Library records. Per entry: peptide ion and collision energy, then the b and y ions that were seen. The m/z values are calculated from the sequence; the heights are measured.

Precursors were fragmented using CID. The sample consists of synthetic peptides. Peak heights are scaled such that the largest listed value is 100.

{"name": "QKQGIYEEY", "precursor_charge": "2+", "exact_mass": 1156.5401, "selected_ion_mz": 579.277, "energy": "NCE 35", "ms2": {"603.230": [100, "y4"],"488.740": [85, "b8(2+)"],"901.394": [52, "y7"],"182.081": [50, "y1"],"440.166": [34, "y3"],"311.124": [29, "y2"],"359.698": [29, "b6(2+)"],"555.325": [26, "b5"],"847.431": [24, "b7"],"976.473": [21, "b8"],"718.388": [12, "b6"],"773.335": [9, "y6"],"385.219": [8, "b3"],"716.314": [6, "y5"],"424.219": [5, "b7(2+)"],"1029.489": [5, "y8"],"257.161": [4, "b2"],"442.241": [4, "b4"],"515.248": [4, "y8(2+)"]}}

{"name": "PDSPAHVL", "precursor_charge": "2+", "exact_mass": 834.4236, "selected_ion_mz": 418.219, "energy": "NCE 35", "ms2": {"352.672": [100, "b7(2+)"],"303.138": [95, "b6(2+)"],"623.351": [45, "y6"],"605.268": [39, "b6"],"213.087": [32, "b2"],"536.319": [18, "y5"],"300.119": [15, "b3"],"231.170": [14, "y2"],"738.378": [13, "y7"],"368.229": [6, "y3"],"468.209": [3, "b5"],"704.336": [3, "b7"],"132.102": [2, "y1"],"439.266": [2, "y4"]}}

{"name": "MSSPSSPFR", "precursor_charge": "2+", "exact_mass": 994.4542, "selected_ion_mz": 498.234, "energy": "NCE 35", "ms2": {"690.357": [100, "y6"],"389.198": [85, "y7(2+)"],"777.389": [69, "y7"],"490.197": [50, "b5"],"864.421": [31, "y8"],"219.080": [27, "b2"],"345.682": [23, "y6(2+)"],"419.240": [19, "y3"],"306.112": [15, "b3"],"506.272": [8, "y4"],"593.304": [8, "y5"],"175.119": [4, "y1"],"432.714": [4, "y8(2+)"],"577.229": [4, "b6"],"821.350": [4, "b8"]}}

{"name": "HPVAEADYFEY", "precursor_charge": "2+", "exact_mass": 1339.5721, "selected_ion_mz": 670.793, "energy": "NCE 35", "ms2": {"580.256": [100, "b10(2+)"],"883.394": [38, "b8"],"1030.463": [29, "b9"],"1159.505": [29, "b10"],"515.735": [25, "b9(2+)"],"458.192": [8, "y3"],"720.331": [8, "b7"],"311.124": [6, "y2"],"442.201": [3, "b8(2+)"],"534.267": [3, "b5"],"605.304": [3, "b6"],"621.255": [3, "y4"],"405.224": [1, "b4"],"807.320": [1, "y6"]}}

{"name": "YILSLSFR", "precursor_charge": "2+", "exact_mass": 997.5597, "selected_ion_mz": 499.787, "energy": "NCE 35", "ms2": {"722.420": [100, "y6"],"277.155": [33, "b2"],"609.336": [30, "y5"],"409.219": [27, "y3"],"522.303": [14, "y4"],"590.355": [10, "b5"],"390.239": [9, "b3"],"477.271": [8, "b4"],"322.187": [4, "y2"],"361.713": [2, "y6(2+)"],"677.387": [2, "b6"],"835.504": [1, "y7"]}}

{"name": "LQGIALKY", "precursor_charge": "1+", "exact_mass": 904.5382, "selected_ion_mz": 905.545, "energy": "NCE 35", "ms2": {"596.377": [100, "b6"],"724.472": [55, "b7"],"483.293": [45, "b5"],"664.403": [40, "y6"],"310.176": [32, "y2"],"494.297": [32, "y4"],"423.260": [18, "y3"],"299.171": [9, "b3"],"412.255": [6, "b4"],"607.381": [5, "y5"],"792.461": [5, "y7"]}}

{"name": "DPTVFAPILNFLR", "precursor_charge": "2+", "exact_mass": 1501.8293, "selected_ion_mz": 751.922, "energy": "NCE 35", "ms2": {"1090.641": [100, "y9"],"872.535": [65, "y7"],"631.309": [42, "b6"],"943.572": [32, "y8"],"560.271": [16, "b5"],"413.203": [13, "b4"],"549.314": [5, "y4"],"645.882": [5, "y11(2+)"],"1189.709": [5, "y10"],"314.135": [4, "b3"],"694.408": [4, "y12(2+)"],"954.529": [4, "b9"],"841.445": [3, "b8"],"288.203": [2, "y2"],"545.824": [2, "y9(2+)"],"595.358": [2, "y10(2+)"],"728.361": [2, "b7"],"775.482": [2, "y6"],"1068.572": [2, "b10"],"1290.757": [2, "y11"],"662.398": [1, "y5"],"1215.641": [1, "b11"],"1328.725": [1, "b12"]}}

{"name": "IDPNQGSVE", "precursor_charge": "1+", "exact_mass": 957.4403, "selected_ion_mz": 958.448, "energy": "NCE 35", "ms2": {"730.337": [100, "y7"],"811.394": [79, "b8"],"712.326": [20, "b7"],"568.273": [7, "b5"],"625.294": [6, "b6"],"519.241": [5, "y5"],"845.364": [3, "y8"],"633.284": [1, "y6"]}}

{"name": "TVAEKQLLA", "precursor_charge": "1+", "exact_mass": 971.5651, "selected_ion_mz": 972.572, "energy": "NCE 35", "ms2": {"883.525": [100, "b8"],"770.441": [35, "b7"],"657.357": [15, "b6"],"772.456": [8, "y7"],"529.298": [7, "b5"],"401.203": [4, "b4"],"572.377": [4, "y5"],"701.419": [4, "y6"]}}

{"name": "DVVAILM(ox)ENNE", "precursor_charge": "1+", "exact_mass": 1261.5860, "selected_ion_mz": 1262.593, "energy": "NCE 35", "ms2": {"1115.540": [100, "b10"],"887.454": [72, "b8"],"949.430": [67, "y8"],"765.308": [64, "y6"],"758.412": [57, "b7"],"1001.497": [49, "b9"],"1048.498": [35, "y9"],"652.224": [33, "y5"],"878.392": [32, "y7"],"611.376": [20, "b6"],"498.292": [10, "b5"],"505.189": [8, "y4"],"1147.566": [7, "y10"],"385.208": [5, "b4"]}}

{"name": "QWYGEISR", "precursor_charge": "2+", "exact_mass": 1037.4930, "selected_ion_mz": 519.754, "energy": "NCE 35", "ms2": {"375.235": [100, "y3"],"561.299": [90, "y5"],"724.362": [80, "y6"],"262.151": [70, "y2"],"362.685": [40, "y6(2+)"],"315.145": [20, "b2"],"504.278": [20, "y4"]}}

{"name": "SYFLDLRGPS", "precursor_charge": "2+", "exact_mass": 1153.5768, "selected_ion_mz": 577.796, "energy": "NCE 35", "ms2": {"525.274": [100, "b9(2+)"],"452.748": [60, "y8(2+)"],"904.489": [50, "y8"],"644.336": [43, "y6"],"511.255": [40, "b4"],"757.420": [40, "y7"],"416.225": [30, "y4"],"895.467": [30, "b7"],"398.171": [27, "b3"],"529.309": [27, "y5"],"534.280": [23, "y9(2+)"],"952.489": [20, "b8"],"203.103": [17, "y2"],"476.748": [17, "b8(2+)"],"251.103": [13, "b2"],"260.124": [10, "y3"],"626.282": [10, "b5"],"739.366": [10, "b6"]}}

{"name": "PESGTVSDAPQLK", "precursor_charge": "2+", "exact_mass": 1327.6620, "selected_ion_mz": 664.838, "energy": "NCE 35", "ms2": {"758.404": [100, "y7"],"556.345": [97, "y5"],"1102.574": [91, "y11"],"485.308": [58, "y4"],"773.331": [55, "b8"],"857.473": [42, "y8"],"571.272": [33, "b6"],"844.368": [27, "b9"],"616.312": [24, "y12(2+)"],"227.103": [21, "b2"],"1015.542": [21, "y10"],"314.135": [18, "b3"],"551.791": [18, "y11(2+)"],"958.520": [15, "y9"],"260.197": [12, "y2"],"371.156": [12, "b4"],"472.204": [12, "b5"],"658.304": [12, "b7"],"1182.564": [12, "b12"],"508.275": [9, "y10(2+)"],"671.372": [9, "y6"],"1069.480": [9, "b11"],"1231.616": [9, "y12"],"388.255": [6, "y3"],"429.240": [6, "y8(2+)"],"479.764": [6, "y9(2+)"],"941.421": [6, "b10"],"379.706": [3, "y7(2+)"]}}